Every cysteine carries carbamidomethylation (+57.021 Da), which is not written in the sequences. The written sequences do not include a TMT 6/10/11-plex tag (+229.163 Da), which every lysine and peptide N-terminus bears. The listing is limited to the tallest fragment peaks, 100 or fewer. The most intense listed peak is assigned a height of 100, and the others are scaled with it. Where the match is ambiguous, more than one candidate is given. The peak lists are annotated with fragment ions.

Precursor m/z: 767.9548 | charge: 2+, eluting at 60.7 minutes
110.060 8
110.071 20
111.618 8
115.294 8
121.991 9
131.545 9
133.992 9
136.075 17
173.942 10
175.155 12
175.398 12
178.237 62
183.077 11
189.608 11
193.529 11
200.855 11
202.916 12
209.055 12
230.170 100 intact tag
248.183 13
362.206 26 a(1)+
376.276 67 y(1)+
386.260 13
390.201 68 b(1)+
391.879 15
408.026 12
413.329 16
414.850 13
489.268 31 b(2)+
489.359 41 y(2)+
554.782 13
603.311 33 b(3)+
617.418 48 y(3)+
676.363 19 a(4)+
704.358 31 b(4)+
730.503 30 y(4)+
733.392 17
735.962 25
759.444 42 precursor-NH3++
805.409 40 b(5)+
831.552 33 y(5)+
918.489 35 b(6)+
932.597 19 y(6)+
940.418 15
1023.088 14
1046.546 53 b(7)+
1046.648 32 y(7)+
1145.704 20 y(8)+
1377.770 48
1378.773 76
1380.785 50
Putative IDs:
1) CVNTTLQIK (near certain, 99%)
Explained intensity: 57% | Bond coverage: 8 of 8 | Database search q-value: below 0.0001 | Source protein: Adenylyl cyclase-associated protein (CAP1, A0ABI8AJ08) | Organism: Felis catus | Residues the ladder does not order: none

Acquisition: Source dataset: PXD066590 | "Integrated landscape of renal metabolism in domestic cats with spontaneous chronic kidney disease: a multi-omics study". The sample analysed here came from Felis catus. The sample: material: kidney medulla. The proteins underwent trypsin digestion. Instrument | Orbitrap Fusion Lumos.